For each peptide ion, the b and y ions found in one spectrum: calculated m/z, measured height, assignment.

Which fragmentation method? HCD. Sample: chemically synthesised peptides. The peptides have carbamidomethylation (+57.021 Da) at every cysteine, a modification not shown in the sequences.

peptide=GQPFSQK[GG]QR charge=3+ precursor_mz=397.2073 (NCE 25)
- 175.119/3 "y1"
- 186.087/23 "b2"
- 303.178/4 "y2"
- 380.707/3 "y5^2+"
- 454.241/4 "y6^2+"
- 502.767/100 "y7^2+"
- 545.315/6 "y3"
- 673.374/4 "y4"
- 760.406/35 "y5"
- 907.474/14 "y6"

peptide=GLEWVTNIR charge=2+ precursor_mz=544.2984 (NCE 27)
- 171.113/53 "b2"
- 175.119/8 "y1"
- 288.203/9 "y2"
- 300.155/26 "b3"
- 301.685/7 "y5^2+"
- 394.724/6 "y6^2+"
- 402.246/18 "y3"
- 459.246/4 "y7^2+"
- 486.235/13 "b4"
- 503.294/94 "y4"
- 585.303/8 "b5"
- 602.362/95 "y5"
- 788.441/100 "y6"
- 917.484/40 "y7"

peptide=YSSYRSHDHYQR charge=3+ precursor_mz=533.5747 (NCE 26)
- 175.119/3 "y1"
- 251.103/13 "b2"
- 302.154/16 "y4^2+"
- 303.178/2 "y2"
- 359.667/9 "y5^2+"
- 428.196/1 "y6^2+"
- 441.199/3 "b7^2+"
- 466.241/13 "y3"
- 471.712/2 "y7^2+"
- 498.712/20 "b8^2+"
- 549.763/3 "y8^2+"
- 567.242/8 "b9^2+"
- 603.300/25 "y4"
- 631.295/8 "y9^2+"
- 648.773/2 "b10^2+"
- 674.811/73 "y10^2+"
- 712.803/4 "b11^2+"
- 718.327/100 "y5"
- 881.390/5 "b7"
- 996.417/8 "b8"